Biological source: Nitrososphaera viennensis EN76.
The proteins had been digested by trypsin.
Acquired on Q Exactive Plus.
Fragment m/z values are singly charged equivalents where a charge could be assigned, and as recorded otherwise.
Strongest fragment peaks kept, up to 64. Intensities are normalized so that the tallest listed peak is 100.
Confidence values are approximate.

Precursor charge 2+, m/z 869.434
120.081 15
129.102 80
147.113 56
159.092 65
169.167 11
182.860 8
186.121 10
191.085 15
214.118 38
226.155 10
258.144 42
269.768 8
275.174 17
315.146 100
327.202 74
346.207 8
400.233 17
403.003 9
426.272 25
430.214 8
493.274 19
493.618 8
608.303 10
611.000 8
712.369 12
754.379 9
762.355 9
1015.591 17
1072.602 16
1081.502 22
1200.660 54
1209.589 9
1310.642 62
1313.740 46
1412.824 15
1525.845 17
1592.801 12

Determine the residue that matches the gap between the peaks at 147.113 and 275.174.
The two peaks differ by 128.061; this matches glutamine (Q), residue mass 128.059.

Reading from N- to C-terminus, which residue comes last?
Lysine, written K.

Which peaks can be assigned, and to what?
120.081 = imm F, 129.102 = y1-18, 147.113 = y1, 159.092 = imm W, 258.144 = y2-17, 275.174 = y2, 315.146 = b3, 346.207 = y3, 493.274 = y4, 608.303 = y5, 712.369 = y12^2, 1081.502 = y9, 1209.589 = y10, 1310.642 = y11, 1592.801 = y13-17

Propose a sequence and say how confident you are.
AGWITKENMVDFAQK [99%]

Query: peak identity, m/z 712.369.
The peak at m/z 712.369 is the ion y12^2, which here means the last 12 residues (ITKENMVDFAQK), charge 2+.

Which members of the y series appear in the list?
y1, y2, y3, y4, y5, y9, y10, y11 and y12.